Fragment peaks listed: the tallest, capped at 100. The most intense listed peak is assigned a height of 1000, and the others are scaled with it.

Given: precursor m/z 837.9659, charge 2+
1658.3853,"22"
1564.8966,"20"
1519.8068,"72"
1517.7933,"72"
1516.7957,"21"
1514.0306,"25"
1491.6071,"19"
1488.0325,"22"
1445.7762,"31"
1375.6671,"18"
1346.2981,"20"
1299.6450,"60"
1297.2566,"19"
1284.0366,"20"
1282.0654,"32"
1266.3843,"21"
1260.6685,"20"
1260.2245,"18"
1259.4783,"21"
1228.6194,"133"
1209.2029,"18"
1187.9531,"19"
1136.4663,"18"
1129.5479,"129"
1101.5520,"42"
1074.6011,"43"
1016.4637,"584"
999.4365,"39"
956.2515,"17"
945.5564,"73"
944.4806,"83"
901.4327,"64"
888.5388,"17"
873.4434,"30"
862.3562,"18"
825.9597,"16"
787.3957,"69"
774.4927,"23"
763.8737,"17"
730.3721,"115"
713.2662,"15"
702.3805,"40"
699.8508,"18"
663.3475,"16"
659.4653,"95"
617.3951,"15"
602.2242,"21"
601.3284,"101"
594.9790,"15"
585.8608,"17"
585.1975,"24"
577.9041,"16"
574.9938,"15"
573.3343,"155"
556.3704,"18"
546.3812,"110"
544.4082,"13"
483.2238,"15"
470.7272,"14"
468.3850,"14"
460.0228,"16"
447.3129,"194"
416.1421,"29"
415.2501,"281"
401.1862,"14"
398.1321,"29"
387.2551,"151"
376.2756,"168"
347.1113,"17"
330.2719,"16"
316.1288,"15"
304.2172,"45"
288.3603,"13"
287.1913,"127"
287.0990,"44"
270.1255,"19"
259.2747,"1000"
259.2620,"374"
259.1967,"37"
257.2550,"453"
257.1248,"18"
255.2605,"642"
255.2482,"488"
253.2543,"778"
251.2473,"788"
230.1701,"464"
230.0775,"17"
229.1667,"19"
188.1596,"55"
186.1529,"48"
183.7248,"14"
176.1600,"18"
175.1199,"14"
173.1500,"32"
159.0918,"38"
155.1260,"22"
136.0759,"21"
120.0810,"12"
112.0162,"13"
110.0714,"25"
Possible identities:
* [+229.1629]-GQWEGNDIVAK[+229.1629]	99%
Mods: a TMT 6/10/11-plex tag on the N-terminus and a TMT 6/10/11-plex tag on K11
Precursor mass error: +1.8 ppm
Explained intensity: 37%
Backbone bonds with an ion: 10 of 10
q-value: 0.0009
Protein match: Integrin-linked kinase (MGAL_10B056091, A0A8B6DHU9)
Location: 72-82
Neutral mass: 1673.917 Da
Marked peaks:
376.28  y1
447.31  y2
546.38  y3
659.47  y4
774.49  y5
888.54  y6
945.56  y7
1074.60  y8
1260.67  y9
287.19  b1
415.25  b2
601.33  b3
730.37  b4
787.40  b5
901.43  b6
1016.46  b7
1129.55  b8
1228.62  b9
1299.65  b10
999.44  b7-NH3
259.20  a1
387.26  a2
573.33  a3
702.38  a4
873.44  a6
1101.55  a8
287.10  internal GND
416.14  internal EGND
159.09  immonium W
230.17  cleaved tag

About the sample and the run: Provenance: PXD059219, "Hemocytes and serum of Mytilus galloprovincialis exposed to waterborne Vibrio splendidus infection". The sample material stems from Mytilus galloprovincialis. Digestion of the proteins employed trypsin. Spectra were acquired on LTQ Orbitrap Elite.